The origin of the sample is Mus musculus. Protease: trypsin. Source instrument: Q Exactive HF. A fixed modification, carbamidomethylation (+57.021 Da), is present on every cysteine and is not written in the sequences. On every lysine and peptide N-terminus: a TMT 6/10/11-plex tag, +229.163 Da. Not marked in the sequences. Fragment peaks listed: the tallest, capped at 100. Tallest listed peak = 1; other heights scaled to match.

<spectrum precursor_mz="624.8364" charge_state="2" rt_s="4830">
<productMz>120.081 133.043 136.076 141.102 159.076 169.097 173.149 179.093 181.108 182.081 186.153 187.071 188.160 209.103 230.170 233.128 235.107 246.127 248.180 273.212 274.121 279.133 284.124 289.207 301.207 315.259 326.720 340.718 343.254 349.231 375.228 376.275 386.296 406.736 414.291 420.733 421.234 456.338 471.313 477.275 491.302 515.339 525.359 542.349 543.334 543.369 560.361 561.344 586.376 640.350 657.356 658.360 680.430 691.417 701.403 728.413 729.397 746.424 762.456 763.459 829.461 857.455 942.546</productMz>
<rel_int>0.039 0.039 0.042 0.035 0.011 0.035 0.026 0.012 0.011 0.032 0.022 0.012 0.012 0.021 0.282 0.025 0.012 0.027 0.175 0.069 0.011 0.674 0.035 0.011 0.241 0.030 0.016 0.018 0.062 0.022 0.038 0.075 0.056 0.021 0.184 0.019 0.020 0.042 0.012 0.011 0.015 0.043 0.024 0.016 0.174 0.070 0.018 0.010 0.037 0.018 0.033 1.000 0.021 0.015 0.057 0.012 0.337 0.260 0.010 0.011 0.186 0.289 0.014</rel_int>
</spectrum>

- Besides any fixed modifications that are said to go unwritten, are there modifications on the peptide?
  None.

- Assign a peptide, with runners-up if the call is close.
  ALEDAQIPY
Reliability: very strong
Next best: none found

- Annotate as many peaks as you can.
  136.076 (imm Y) | 159.076 (int. DA-CO) | 182.081 (y1) | 187.071 (int. DA) | 230.170 (cleaved tag) | 273.212 (a1) | 279.133 (y2) | 301.207 (b1) | 386.296 (a2) | 414.291 (b2) | 515.339 (a3) | 543.334 (b3) | 640.350 (b4-H2O) | 658.360 (b4) | 701.403 (a5) | 729.397 (b5) | 829.461 (a6) | 857.455 (b6)

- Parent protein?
  Sterol carrier protein 2 (Scp2, P32020), residues 46 to 54.